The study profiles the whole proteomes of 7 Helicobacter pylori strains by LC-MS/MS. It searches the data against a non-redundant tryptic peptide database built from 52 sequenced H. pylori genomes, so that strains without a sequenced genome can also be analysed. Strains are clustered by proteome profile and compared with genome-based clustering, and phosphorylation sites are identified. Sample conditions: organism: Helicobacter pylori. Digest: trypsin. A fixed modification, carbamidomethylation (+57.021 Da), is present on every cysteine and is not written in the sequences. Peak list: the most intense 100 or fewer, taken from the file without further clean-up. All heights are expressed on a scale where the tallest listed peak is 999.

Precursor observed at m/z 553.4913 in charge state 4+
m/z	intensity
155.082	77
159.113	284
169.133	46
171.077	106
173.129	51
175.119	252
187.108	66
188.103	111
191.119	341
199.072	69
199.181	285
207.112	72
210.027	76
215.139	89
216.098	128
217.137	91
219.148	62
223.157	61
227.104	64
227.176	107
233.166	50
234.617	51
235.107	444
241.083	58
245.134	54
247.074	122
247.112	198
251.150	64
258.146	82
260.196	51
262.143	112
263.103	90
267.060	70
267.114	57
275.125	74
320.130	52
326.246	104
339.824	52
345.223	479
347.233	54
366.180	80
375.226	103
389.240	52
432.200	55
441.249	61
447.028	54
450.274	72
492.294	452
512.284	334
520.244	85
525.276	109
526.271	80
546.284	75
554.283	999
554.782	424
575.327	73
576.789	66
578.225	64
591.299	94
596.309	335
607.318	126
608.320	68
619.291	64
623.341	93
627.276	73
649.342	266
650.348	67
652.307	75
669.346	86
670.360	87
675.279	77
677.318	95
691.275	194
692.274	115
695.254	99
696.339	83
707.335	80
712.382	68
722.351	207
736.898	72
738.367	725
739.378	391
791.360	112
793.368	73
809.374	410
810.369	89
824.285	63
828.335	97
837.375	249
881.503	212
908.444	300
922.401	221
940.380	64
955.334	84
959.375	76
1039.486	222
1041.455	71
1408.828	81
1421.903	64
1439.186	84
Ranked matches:
* NTEAEHMDMLMVCHHLDK - 99%
Formula: C90H143N27O30S4
Precursor error: -0.7 ppm
Share of listed intensity explained: 17%
Cleavages seen: 9 of 17
Species: Helicobacter pylori
Order not fixed by the main ion series: N1-T2, E3-M9, D17-K18
Peak labels: a2+ 188.103, b2-NH3+ 199.072, b2+ 216.098, y2+ 262.143, y3+ 375.226, y4+ 512.284, y8++ 520.244, y9++ 576.789, b10-NH3++ 578.225, y5+ 649.342, y5+ iso1 650.348, y6-H2O+ 791.360, y6+ 809.374, y7+ 908.444, y8+ 1039.486